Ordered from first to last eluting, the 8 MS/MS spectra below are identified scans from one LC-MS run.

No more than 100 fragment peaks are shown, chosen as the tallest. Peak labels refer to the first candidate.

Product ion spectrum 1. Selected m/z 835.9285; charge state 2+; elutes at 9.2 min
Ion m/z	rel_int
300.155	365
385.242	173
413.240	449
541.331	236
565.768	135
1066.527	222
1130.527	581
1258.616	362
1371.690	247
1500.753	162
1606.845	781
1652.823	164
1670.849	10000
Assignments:
y(11)	1130.527
y(11)^2+	565.768
y(12) +K	1258.616
y(13) +L	1371.690
y(14) +E	1500.753
b(3) +VAE	300.155
b(4) +L	413.240
b(5) +K	541.331
y(11)-64	1066.527
a(4)	385.242
p	1670.849
Assignment: VAELKPGTEAGM[Oxidation]QAPR [high, 90%]
Monoisotopic mass: 1669.8458 Da
Source protein: Thioredoxin domain (Amuc_0147, B2ULU7)

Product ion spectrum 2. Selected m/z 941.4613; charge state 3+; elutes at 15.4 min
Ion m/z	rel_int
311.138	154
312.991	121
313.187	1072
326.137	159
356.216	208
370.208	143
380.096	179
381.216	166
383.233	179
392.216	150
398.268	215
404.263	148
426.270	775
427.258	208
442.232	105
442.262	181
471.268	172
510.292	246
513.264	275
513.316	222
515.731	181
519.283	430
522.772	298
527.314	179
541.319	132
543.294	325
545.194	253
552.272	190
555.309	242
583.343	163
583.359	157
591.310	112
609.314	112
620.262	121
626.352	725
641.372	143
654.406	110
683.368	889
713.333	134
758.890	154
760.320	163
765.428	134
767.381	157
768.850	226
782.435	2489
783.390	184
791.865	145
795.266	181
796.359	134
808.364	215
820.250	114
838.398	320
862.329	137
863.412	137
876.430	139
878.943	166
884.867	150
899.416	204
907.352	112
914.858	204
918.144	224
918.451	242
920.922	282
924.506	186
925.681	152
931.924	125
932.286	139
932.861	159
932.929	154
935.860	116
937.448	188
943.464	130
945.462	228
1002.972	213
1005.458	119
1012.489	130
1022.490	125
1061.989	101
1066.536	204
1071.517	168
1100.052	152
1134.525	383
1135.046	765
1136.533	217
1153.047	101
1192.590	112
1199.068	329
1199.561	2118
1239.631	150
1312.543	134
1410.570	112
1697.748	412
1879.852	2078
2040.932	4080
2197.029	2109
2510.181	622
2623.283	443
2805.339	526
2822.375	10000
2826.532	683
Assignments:
y(3) +TKR	404.263
y(4) +D	519.283
y(11)	1192.590
y(18)	2040.932
y(20) +GV	2197.029
y(21)^2+ +A	1134.525
y(22)^2+ +E	1199.068
y(23) +I	2510.181
y(24) +L	2623.283
b(3) +AQL	313.187
b(4) +I	426.270
b(5) +E	555.309
b(6) +A	626.352
b(7) +G	683.368
b(8) +V	782.435
y(16)-17^2+	899.416
y(19)-17^2+	1061.989
b(6)-17	609.314
b(8)-17	765.428
b(17)-18^2+	878.943
a(5)	527.314
p	2822.375
internal-LIE	356.216
Assignment: AQLIEAGVPEEQIHDSGLDTAEDTKR [high, 90%]
Monoisotopic mass: 2821.3730 Da
Source protein: Laccase domain-containing protein (Amuc_1498, B2UL47)

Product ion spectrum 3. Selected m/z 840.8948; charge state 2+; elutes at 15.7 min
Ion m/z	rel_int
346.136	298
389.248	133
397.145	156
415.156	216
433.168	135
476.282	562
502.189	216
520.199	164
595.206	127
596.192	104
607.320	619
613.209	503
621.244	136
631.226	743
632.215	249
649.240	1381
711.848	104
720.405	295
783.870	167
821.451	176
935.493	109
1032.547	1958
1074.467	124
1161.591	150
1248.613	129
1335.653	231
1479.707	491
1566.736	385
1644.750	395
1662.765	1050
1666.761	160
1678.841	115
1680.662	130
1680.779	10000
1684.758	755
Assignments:
y(3) +TIR	389.248
y(4) +S	476.282
y(5) +M	607.320
y(6) +L	720.405
y(7) +T	821.451
y(8) +N	935.493
y(9) +P	1032.547
y(10) +E	1161.591
y(11) +S	1248.613
y(12) +S	1335.653
y(13)^2+ +S	711.848
y(14) +G	1479.707
y(15) +S	1566.736
y(15)^2+	783.870
b(4)	346.136
b(5) +S	433.168
b(6) +S	520.199
b(7) +E	649.240
b(11)	1074.467
b(5)-18	415.156
b(6)-18	502.189
b(7)-18	631.226
b(7)-17	632.215
a(7)	621.244
p	1680.779
Assignment: NSGSSSEPNTLMSTIR [very high, 99%]
Monoisotopic mass: 1679.7785 Da
Source protein: Secreted protein (Amuc_0355, B2UMY8)

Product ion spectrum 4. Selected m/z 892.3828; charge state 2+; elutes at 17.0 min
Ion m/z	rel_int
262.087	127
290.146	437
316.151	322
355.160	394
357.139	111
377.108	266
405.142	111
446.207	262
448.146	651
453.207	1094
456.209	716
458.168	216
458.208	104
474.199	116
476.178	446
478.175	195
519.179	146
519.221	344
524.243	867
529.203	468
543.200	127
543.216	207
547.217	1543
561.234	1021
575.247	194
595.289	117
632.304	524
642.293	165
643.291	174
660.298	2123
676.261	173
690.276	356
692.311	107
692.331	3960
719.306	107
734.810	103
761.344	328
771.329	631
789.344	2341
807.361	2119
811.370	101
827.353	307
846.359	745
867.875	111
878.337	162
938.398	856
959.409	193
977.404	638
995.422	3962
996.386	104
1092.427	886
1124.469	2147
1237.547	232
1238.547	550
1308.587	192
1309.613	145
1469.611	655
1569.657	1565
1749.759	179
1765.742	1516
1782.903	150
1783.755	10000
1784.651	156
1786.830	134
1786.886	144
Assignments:
y(2) +DR	290.146
y(3) +Y	453.207
y(4) +A	524.243
y(5) +A	595.289
y(6) +P	692.331
y(7) +D	807.361
y(8) +M	938.398
y(9) +G	995.422
y(10) +E	1124.469
y(11) +L	1237.547
y(12) +A	1308.587
y(13)^2+ +C[Carbamidomethyl]	734.810
y(14) +T	1569.657
b(3) +VDT	316.151
b(4) +C[Carbamidomethyl]	476.178
b(5) +A	547.217
b(6) +L	660.298
b(7) +E	789.344
b(8) +G	846.359
b(9) +M	977.404
b(10) +D	1092.427
b(4)-18	458.168
b(5)-18	529.203
b(6)-18	642.293
b(7)-18	771.329
a(5)	519.221
a(6)	632.304
a(7)	761.344
p	1783.755
internal-TC[Carbamidomethyl]	262.087
internal-DPAA	355.160
internal-DTC[Carbamidomethyl]	377.108
internal-TC[Carbamidomethyl]AL	446.207
internal-DTC[Carbamidomethyl]A	448.146
internal-C[Carbamidomethyl]ALE	474.199
Assignment: VDTC[Carbamidomethyl]ALEGMDPAAYDR [very high, 99%]
Monoisotopic mass: 1782.7553 Da
Source protein: Nitroreductase (Amuc_1440, B2UKY9)

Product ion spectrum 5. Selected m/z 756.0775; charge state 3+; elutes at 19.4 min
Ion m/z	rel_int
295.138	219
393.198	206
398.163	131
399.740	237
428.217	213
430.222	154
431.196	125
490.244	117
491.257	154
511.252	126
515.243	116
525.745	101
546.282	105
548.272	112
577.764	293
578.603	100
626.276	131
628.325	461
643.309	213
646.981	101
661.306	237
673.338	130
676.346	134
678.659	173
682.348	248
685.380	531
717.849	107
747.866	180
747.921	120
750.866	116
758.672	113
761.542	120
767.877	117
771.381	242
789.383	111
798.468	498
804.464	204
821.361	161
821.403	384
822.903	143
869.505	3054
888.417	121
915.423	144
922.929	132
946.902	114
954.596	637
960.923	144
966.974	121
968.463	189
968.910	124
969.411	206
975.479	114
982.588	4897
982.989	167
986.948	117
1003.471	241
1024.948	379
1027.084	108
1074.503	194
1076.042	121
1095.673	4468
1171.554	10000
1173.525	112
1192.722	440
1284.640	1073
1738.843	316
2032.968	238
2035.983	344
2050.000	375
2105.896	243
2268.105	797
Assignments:
y(5)	546.282
y(6) +D	661.306
y(9) +DNL	1003.471
y(10) +A	1074.503
y(11) +P	1171.554
y(12) +I	1284.640
b(7)	685.380
b(8) +I	798.468
b(8)^2+	399.740
b(9) +A	869.505
b(10) +I	982.588
b(11) +I	1095.673
b(12) +P	1192.722
y(6)-18	643.309
y(11)-17^2+	577.764
a(10)	954.596
internal-PADN	398.163
internal-PADNL	511.252
internal-PADNLD	626.276
Assignment: KILADSGIAIIPADNLDEAAQK [high, 90%]
Monoisotopic mass: 2265.2216 Da
Source protein: Succinate--CoA ligase [ADP-forming] subunit beta (sucC, B2UMH5)

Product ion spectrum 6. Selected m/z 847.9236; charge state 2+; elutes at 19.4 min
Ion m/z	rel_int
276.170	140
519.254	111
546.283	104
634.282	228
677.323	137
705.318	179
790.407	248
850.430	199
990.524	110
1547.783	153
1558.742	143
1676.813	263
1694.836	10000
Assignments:
y(4)	546.283
y(5) +M	677.323
y(6) +L	790.407
y(8) +SL	990.524
y(13)	1547.783
b(2) +FK	276.170
b(4) +NE	519.254
b(5) +D	634.282
b(6) +A	705.318
p	1694.836
Assignment: FKNEDASLLMELER [high, 90%]
Monoisotopic mass: 1693.8345 Da
Source protein: Ribonuclease G (Amuc_0541, B2UP09)

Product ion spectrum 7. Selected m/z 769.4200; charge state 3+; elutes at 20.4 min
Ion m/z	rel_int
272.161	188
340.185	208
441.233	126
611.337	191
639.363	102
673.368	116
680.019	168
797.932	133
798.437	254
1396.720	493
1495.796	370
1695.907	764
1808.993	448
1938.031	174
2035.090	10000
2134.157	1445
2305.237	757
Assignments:
y(12)	1396.720
y(13) +V	1495.796
y(14)^2+ +V	797.932
y(15) +T	1695.907
y(16) +L	1808.993
y(17) +E	1938.031
y(18) +P	2035.090
y(19) +V	2134.157
b(3) +TAV	272.161
b(6) +PEL	611.337
internal-PEL	340.185
internal-PELT	441.233
y(14)^2+ 13C	798.437
Assignment: TAVPELTVVPVEETRPGWVAR [high, 90%]
Monoisotopic mass: 2305.2430 Da
Source protein: Nucleoside-diphosphate sugar epimerase (Amuc_0441, B2UNG7)

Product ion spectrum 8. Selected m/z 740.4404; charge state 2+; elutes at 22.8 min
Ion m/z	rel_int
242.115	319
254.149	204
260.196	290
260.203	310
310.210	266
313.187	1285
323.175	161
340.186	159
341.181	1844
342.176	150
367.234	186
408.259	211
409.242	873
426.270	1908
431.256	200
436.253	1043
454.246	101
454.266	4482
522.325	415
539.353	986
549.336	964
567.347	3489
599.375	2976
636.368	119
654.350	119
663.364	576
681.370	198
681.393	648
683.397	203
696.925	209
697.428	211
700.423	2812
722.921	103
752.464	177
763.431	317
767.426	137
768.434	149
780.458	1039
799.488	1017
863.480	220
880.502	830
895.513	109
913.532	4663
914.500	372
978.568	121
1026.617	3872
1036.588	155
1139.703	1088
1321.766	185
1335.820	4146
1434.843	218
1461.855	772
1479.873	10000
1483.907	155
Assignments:
y(2) +LK	260.196
y(5) +PEL	599.375
y(6) +T	700.423
y(7) +V	799.488
y(8) +N	913.532
y(9) +I	1026.617
y(10) +L	1139.703
y(12) +PV	1335.820
y(13)^2+ +G	696.925
b(3) +SGP	242.115
b(4) +V	341.181
b(5) +L	454.266
b(6) +I	567.347
b(7) +N	681.393
b(8) +V	780.458
b(10) +TP	978.568
y(6)-17	683.397
y(8)-18	895.513
b(4)-18	323.175
b(5)-18	436.253
b(6)-18	549.336
b(8)-17	763.431
a(4)	313.187
a(5)	426.270
a(6)	539.353
a(8)	752.464
p	1479.873
internal-GPV	254.149
internal-PVL	310.210
internal-PEL	340.186
internal-GPVL	367.234
y(13)^2+ 13C	697.428
Assignment: SGPVLINVTPELLK [very high, 99%]
Monoisotopic mass: 1478.8708 Da
Source protein: Uncharacterized protein (Amuc_0520, B2UNY8)

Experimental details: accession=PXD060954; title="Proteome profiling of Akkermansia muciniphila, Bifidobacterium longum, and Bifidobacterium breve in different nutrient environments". Species of origin: Akkermansia muciniphila ATCC BAA-835. The study asks how glycans shape growth and protein expression of Akkermansia muciniphila, Bifidobacterium breve and Bifidobacterium longum in monoculture and pairwise co-culture. Cultures were grown anaerobically for 24 h in BHI base medium alone or with glucose + N-acetylglucosamine, mucin or arabinoxylan, with three biological replicates each, and analysed by label-free proteomics. Conditions of this sample: strain: ATCC BAA-835; treatment: monoculture; medium: BHI base medium; material: cell pellet; time: 24 h. Digest: trypsin. The experiment used timsTOF Pro as its mass spectrometer.